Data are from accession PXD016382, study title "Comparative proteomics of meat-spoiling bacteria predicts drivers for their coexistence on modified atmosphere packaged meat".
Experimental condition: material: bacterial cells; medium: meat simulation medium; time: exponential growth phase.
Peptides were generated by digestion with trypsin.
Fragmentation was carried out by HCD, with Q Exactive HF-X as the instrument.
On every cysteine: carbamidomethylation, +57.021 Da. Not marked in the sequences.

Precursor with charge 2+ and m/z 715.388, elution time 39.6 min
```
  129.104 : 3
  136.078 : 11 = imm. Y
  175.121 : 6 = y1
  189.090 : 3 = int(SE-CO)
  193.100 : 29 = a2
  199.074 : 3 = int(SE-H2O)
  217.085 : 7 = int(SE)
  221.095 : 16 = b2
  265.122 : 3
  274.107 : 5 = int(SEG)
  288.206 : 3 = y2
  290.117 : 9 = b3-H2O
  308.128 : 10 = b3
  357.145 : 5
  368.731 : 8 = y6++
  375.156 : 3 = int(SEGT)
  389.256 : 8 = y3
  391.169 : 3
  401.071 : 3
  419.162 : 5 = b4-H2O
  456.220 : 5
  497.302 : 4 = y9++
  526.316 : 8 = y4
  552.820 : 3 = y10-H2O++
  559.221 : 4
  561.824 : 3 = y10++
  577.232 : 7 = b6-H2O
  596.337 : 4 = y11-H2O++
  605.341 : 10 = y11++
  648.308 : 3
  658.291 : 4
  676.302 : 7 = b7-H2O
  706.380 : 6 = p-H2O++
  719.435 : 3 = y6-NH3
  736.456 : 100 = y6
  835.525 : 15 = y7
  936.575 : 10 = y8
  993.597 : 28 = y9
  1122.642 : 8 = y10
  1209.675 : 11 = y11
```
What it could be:
#1 GYSEGTVPLHTLR, confident
PTMs: none
Molecular formula: C63H100N18O20
Theoretical neutral mass: 1428.7361 Da
Explained intensity: 92%
Backbone bonds with an ion: 10 of 12
Protein: Small ribosomal subunit protein uS3 (rpsC, A0AAW9JXW7)
Taxon: Carnobacterium maltaromaticum
Measured neutral mass: 1428.761 Da
Specificity: one end was not made by the enzyme
Order taken from the database: G1-Y2, P8-L9